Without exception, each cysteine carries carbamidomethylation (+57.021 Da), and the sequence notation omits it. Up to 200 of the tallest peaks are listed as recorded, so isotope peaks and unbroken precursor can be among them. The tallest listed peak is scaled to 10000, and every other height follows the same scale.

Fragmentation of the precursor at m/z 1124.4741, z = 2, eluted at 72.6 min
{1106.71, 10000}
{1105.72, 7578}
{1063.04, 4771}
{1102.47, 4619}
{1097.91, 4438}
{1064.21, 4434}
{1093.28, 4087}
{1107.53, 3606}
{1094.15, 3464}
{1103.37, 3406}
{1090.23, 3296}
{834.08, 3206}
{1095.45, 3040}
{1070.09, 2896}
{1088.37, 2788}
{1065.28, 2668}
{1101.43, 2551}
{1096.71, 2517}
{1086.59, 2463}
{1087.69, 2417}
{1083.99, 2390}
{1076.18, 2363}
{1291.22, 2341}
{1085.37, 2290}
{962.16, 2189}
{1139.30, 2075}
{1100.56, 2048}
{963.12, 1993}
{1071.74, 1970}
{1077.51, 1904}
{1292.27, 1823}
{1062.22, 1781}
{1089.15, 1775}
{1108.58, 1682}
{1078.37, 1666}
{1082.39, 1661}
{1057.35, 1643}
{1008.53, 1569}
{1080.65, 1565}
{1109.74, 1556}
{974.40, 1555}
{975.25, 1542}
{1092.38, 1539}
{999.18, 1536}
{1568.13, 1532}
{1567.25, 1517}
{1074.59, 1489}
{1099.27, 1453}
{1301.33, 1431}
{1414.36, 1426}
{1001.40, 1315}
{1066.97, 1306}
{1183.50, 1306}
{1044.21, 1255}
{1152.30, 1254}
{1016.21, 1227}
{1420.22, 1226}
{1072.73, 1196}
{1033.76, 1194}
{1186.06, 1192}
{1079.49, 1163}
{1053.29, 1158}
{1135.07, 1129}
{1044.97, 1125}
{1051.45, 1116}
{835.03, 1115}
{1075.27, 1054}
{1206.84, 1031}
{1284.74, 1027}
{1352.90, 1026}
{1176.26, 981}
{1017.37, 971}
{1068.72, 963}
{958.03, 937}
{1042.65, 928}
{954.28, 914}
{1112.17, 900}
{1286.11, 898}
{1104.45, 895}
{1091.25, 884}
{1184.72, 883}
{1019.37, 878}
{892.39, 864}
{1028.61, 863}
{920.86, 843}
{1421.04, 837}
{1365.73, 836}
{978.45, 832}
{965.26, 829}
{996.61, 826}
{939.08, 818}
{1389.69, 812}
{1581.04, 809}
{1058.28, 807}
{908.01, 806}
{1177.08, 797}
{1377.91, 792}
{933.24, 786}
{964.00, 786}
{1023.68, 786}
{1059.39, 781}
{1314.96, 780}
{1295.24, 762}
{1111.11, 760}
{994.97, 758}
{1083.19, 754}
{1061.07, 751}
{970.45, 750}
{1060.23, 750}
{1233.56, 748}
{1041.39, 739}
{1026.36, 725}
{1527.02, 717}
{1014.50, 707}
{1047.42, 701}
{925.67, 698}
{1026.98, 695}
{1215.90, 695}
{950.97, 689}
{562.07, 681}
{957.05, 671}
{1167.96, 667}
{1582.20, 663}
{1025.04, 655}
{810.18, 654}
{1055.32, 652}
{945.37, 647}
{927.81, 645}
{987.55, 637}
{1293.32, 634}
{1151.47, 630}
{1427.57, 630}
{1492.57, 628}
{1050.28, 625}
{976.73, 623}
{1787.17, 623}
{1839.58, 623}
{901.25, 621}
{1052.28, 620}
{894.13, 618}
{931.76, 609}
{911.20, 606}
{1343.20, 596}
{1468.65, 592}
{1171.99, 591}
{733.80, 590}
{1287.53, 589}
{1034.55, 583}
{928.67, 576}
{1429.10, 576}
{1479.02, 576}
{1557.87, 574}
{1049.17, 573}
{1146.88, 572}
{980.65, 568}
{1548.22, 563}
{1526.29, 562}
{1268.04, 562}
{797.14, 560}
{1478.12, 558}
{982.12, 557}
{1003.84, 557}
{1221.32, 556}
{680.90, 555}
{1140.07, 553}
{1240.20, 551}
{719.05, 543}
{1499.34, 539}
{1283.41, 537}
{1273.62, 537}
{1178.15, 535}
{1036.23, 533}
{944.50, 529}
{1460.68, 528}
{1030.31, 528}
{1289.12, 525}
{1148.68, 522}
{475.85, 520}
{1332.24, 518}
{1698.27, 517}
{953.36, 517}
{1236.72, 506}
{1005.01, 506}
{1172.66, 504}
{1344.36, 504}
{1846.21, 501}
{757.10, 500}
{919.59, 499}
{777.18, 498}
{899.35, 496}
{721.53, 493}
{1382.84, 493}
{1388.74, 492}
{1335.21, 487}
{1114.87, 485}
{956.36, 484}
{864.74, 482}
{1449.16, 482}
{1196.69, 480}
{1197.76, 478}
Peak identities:
475.85 y4
719.05 y6 +DQ
834.08 y7 +D
962.16 y8 +Q
1063.04 y9 +T
1176.26 y10 +L
1291.22 y11 +D
1420.22 y12 +E
1567.25 y13 +F
1016.21 y17 2+
680.90 b6
957.05 b8 +FE
1286.11 b11 +DLT
1414.36 b12 +Q
810.18 b7-H2O
939.08 b8-H2O
835.03 y7 isotope
1177.08 y10 isotope
1292.27 y11 isotope
1421.04 y12 isotope
1568.13 y13 isotope
Proposed peptide: TDVMSM[Oxidation]FEDLTQDDQDSVR (prob. 25%); alternatively TDVM[Oxidation]SMFEDLTQDDQDSVR (prob. 15%)

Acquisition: The peptides result from digestion with trypsin. Fragmented using CID. Fragment m/z values are accurate only to about 0.5.